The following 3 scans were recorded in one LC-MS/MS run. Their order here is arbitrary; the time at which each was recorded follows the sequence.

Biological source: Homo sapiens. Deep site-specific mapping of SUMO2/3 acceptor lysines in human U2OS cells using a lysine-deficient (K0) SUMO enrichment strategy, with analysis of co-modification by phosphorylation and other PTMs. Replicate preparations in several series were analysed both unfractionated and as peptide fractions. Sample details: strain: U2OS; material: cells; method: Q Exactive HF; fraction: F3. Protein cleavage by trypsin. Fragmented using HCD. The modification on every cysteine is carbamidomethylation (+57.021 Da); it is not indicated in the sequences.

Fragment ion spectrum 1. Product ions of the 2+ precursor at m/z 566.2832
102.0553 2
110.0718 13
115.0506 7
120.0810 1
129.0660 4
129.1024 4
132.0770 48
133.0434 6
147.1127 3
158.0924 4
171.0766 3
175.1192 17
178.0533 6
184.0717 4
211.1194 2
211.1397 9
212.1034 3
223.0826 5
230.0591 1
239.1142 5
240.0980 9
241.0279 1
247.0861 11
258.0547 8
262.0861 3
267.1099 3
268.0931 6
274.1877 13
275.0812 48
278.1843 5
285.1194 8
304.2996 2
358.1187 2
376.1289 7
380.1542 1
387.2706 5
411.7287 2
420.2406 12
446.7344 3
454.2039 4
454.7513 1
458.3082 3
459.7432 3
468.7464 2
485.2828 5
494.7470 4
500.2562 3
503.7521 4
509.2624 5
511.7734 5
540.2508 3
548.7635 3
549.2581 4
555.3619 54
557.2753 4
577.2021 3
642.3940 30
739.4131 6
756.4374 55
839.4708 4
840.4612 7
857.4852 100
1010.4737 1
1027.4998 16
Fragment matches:
| m/z | ion |
|---|---|
| 175.1192 | y1 |
| 274.1877 | y2 |
| 387.2706 | y3 |
| 458.3082 | y4 |
| 555.3619 | y5 |
| 278.1843 | y5++ |
| 642.3940 | y6 |
| 756.4374 | y7 |
| 857.4852 | y8 |
| 509.2624 | y9++ |
| 275.0812 | b2 |
| 376.1289 | b3 |
| 577.2021 | b5 |
| 158.0924 | y1-NH3 |
| 739.4131 | y7-NH3 |
| 839.4708 | y8-H2O |
| 840.4612 | y8-NH3 |
| 420.2406 | y8-H2O++ |
| 500.2562 | y9-H2O++ |
| 258.0547 | b2-NH3 |
| 358.1187 | b3-H2O |
| 247.0861 | a2 |
| 557.2753 | p-H2O++ |
| 262.0861 | internal-CT |
| 133.0434 | imm(C(cam)) |
Proposed peptides:
  NCTNSPAIVR	99%
RT (min): 19.1

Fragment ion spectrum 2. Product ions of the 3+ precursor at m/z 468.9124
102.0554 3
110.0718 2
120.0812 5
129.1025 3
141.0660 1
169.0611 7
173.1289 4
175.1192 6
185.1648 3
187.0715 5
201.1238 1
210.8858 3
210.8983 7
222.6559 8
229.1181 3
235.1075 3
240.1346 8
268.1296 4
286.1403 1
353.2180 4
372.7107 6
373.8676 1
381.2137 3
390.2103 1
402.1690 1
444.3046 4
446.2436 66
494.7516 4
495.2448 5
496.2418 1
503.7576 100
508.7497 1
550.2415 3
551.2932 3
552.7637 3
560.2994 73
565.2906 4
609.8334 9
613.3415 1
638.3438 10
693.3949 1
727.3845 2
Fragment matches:
| m/z | ion |
|---|---|
| 175.1192 | y1 |
| 444.3046 | y3 |
| 222.6559 | y3++ |
| 372.7107 | y6++ |
| 446.2436 | y7++ |
| 503.7576 | y8++ |
| 560.2994 | y9++ |
| 373.8676 | y9+++ |
| 609.8334 | y10++ |
| 638.3438 | y11++ |
| 187.0715 | b2 |
| 286.1403 | b3 |
| 613.3415 | y5-NH3 |
| 727.3845 | y6-NH3 |
| 494.7516 | y8-H2O++ |
| 495.2448 | y8-NH3++ |
| 551.2932 | y9-H2O++ |
| 169.0611 | b2-H2O |
| 268.1296 | b3-H2O |
| 381.2137 | b4-H2O |
| 496.2418 | b5-H2O |
| 102.0554 | a1 |
| 201.1238 | internal-LD-CO |
| 229.1181 | internal-LD |
| 120.0812 | imm(F) |
Proposed peptides:
  EGVLDFNADRLR	99%
RT (min): 47.2

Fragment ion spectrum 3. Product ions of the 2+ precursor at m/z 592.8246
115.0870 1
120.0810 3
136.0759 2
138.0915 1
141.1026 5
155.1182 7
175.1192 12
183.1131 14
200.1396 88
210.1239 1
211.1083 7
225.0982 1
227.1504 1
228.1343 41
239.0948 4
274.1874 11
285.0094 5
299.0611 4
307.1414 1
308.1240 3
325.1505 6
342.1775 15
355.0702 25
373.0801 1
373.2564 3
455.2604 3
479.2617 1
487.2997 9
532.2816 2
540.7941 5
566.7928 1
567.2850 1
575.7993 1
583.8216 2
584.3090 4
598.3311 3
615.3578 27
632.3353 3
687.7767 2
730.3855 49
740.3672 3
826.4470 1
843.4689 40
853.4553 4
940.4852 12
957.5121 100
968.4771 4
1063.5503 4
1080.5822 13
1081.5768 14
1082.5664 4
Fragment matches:
| m/z | ion |
|---|---|
| 175.1192 | y1 |
| 274.1874 | y2 |
| 373.2564 | y3 |
| 487.2997 | y4 |
| 615.3578 | y5 |
| 730.3855 | y6 |
| 843.4689 | y7 |
| 957.5121 | y8 |
| 479.2617 | y8++ |
| 228.1343 | b2 |
| 342.1775 | b3 |
| 455.2604 | b4 |
| 598.3311 | y5-NH3 |
| 826.4470 | y7-NH3 |
| 940.4852 | y8-NH3 |
| 210.1239 | b2-H2O |
| 211.1083 | b2-NH3 |
| 325.1505 | b3-NH3 |
| 200.1396 | a2 |
| 583.8216 | p-H2O++ |
| 584.3090 | p-NH3++ |
Proposed peptides:
  NLNLDQNVVR	99%
RT (min): 36.8